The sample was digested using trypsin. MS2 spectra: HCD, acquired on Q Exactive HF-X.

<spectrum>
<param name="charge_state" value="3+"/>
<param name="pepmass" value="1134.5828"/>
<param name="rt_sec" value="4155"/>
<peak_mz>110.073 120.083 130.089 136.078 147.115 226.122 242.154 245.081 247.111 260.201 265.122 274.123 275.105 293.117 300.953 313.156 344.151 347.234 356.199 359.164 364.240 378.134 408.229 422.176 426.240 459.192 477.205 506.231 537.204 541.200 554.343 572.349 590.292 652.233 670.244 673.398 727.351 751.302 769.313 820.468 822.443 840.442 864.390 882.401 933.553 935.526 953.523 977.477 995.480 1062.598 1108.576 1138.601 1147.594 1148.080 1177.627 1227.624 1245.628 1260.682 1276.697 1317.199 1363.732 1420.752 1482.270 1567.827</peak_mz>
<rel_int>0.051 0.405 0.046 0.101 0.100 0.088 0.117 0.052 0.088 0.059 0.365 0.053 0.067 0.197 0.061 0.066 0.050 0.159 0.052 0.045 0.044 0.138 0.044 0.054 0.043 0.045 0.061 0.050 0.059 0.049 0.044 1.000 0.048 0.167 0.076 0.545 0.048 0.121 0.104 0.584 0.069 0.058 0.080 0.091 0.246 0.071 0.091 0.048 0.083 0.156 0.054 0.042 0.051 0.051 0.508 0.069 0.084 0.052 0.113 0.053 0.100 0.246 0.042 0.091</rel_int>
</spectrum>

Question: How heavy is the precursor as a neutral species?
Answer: 3400.727 Da, from (m/z − 1.00728) × 3.

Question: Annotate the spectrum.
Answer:
mz,ion
147.115,y1
260.201,y2
347.234,y3
572.349,y5
673.398,y6
820.468,y7
933.553,y8
1062.598,y9
1177.627,y10
1276.697,y11
1363.732,y12
1420.752,y13
1567.827,y14
1147.594,y20++
1260.682,y22++
293.117,b2
670.244,b5
769.313,b6
882.401,b7
995.480,b8
1108.576,b9
1245.628,b10
130.089,y1-NH3
554.343,y5-H2O
275.105,b2-H2O
422.176,b3-H2O
537.204,b4-H2O
652.233,b5-H2O
751.302,b6-H2O
864.390,b7-H2O
977.477,b8-H2O
1227.624,b10-H2O
265.122,a2
226.122,internal-PQ
245.081,internal-DE
313.156,internal-PQS
344.151,internal-VDE
359.164,internal-GSVD
364.240,internal-LLH
378.134,internal-FDD
426.240,internal-PQSL
477.205,internal-FDDV
541.200,internal-YFDD
590.292,internal-PDYTL
110.073,immonium H
120.083,immonium F
136.078,immonium Y

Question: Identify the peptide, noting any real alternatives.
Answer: EYFDDVILLHPDYTLFGSVDELFTPQSLK (confidence 99%)

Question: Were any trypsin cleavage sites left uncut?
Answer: None.